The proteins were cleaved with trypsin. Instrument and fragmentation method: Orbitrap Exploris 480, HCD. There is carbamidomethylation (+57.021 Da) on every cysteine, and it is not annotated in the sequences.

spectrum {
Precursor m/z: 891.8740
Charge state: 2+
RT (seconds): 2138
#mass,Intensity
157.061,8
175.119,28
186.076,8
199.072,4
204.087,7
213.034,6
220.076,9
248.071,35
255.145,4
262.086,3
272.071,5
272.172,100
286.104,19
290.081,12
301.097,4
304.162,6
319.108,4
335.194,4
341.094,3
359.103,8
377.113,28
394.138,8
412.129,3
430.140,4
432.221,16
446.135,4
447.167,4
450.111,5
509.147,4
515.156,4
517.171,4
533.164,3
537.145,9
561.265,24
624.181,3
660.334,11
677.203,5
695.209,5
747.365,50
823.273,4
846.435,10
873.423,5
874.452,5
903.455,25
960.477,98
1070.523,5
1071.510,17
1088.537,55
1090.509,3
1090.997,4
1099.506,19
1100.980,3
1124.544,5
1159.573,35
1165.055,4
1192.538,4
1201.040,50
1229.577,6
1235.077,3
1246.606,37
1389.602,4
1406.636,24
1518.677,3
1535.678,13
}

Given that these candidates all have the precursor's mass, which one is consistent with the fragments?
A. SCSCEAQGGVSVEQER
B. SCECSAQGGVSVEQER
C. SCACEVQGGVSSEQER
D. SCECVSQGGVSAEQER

Option B.

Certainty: confident
Fragment annotation: [(175.119, "y1"), (220.076, "a2"), (248.071, "b2"), (262.086, "internal CE-28"), (272.071, "internal CE-18"), (290.081, "internal CE"), (301.097, "internal CSA-18"), (304.162, "y2"), (319.108, "internal CSA"), (359.103, "b3-18"), (377.113, "b3"), (432.221, "y3"), (447.167, "internal CSAQ"), (450.111, "internal CEC"), (509.147, "a4"), (537.145, "b4"), (561.265, "y4"), (624.181, "b5"), (660.334, "y5"), (677.203, "b6-18"), (695.209, "b6"), (747.365, "y6"), (823.273, "b7"), (846.435, "y7"), (903.455, "y8"), (960.477, "y9"), (1070.523, "y10-18"), (1071.510, "y10-17"), (1088.537, "y10"), (1159.573, "y11"), (1229.577, "y12-17"), (1246.606, "y12"), (1389.602, "y13-17"), (1406.636, "y13"), (1535.678, "y14")]